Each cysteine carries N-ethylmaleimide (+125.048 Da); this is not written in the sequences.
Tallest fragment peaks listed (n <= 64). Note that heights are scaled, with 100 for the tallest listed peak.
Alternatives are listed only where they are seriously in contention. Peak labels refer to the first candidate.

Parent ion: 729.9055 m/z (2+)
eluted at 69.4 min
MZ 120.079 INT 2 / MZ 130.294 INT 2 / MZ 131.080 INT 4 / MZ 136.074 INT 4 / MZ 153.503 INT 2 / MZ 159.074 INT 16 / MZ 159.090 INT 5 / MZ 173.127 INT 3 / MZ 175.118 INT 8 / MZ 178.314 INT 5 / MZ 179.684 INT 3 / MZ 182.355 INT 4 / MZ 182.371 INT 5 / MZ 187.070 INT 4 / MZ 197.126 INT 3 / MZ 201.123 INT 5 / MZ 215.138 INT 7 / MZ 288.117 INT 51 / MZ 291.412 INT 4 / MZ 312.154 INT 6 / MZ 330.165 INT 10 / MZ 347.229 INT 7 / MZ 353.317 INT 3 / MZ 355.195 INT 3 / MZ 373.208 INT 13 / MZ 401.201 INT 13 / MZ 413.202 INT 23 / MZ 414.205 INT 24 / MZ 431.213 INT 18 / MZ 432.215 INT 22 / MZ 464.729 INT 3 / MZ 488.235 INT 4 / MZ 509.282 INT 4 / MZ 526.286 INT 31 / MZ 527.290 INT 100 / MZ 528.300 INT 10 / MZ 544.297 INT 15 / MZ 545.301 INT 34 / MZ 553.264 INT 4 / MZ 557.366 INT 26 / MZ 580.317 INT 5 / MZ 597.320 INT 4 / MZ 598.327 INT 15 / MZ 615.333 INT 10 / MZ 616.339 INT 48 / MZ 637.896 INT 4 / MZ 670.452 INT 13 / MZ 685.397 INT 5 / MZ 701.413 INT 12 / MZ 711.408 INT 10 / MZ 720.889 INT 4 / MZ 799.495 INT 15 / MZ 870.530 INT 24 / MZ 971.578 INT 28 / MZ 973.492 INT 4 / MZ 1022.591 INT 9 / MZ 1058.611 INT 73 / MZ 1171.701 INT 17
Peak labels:
347.229,y3 +SIK
557.366,y5 +PL
670.452,y6 +L
799.495,y7 +E
870.530,y8 +A
971.578,y9 +T
1058.611,y10 +S
1171.701,y11 +I
159.074,b2 +TG
288.117,b3 +E
401.201,b4 +I
488.235,b5 +S
131.080,a2
373.208,a4
312.154,int. EIS-H2O
330.165,int. EIS
431.213,int. EIST
Candidates, best first: {"TGEISTAELPLSIK": "99%"}
Chemical formula: C64H111N15O23
Theoretical neutral mass: 1457.7977 Da
Precursor mass error: -0.9 ppm
Share of listed intensity explained: 42%
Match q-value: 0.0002
From protein: Midasin (FGENESH: predicted gene_6.433, A0A0K3CGH4)
Protein positions: 3399-3412
Species: Rhodotorula toruloides
Observed mass: 1457.796 Da

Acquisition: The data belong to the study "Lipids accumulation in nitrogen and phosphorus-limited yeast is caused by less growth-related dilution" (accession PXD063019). The study covers Yarrowia lipolytica and Rhodotorula toruloides. Recorded for this sample: strain: IFO0880; material: cells; method: label-free data-dependent acquisition, Orbitrap Fusion Lumos. The proteins underwent trypsin digestion. Fragmentation was done with HCD.